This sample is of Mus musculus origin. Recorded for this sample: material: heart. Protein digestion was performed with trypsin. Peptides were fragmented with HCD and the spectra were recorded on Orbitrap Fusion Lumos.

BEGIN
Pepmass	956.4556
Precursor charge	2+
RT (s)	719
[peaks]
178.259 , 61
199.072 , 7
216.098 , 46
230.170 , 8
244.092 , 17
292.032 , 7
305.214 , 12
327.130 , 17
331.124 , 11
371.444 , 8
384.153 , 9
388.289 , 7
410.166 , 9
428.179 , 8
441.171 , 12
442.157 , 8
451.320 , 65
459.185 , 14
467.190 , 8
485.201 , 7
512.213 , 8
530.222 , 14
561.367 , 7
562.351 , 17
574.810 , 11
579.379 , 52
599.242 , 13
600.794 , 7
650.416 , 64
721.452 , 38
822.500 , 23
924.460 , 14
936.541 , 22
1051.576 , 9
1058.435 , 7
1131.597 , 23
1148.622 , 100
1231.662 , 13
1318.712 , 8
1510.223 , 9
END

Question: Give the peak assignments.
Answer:
m/z 451.320: y1 +K[+304.2071]
m/z 579.379: y2 +Q
m/z 650.416: y3 +A
m/z 721.452: y4 +A
m/z 822.500: y5 +T
m/z 936.541: y6 +N
m/z 1051.576: y7 +D
m/z 1148.622: y8 +P
m/z 574.810: y8 2+
m/z 216.098: b2 +NT
m/z 331.124: b3 +D
m/z 459.185: b4 +Q
m/z 530.222: b5 +A
m/z 561.367: y2-H2O
m/z 562.351: y2-NH3
m/z 1131.597: y8-NH3
m/z 1231.662: y9-CH4SO
m/z 199.072: b2-NH3
m/z 441.171: b4-H2O
m/z 442.157: b4-NH3
m/z 512.213: b5-H2O
m/z 599.242: b6-H2O
m/z 924.460: precursor-CH4SO 2+
m/z 244.092: internal DQ
m/z 327.130: internal PDN
m/z 428.179: internal PDNT
m/z 305.214: tag ion

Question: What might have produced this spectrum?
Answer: NTDQASM[+15.9949]PDNTAAQK[+304.2071]
Probability: 99%

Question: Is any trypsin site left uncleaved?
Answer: No missed cleavages.

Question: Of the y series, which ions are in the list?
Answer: y1, y2, y3, y4, y5, y6, y7 and y8.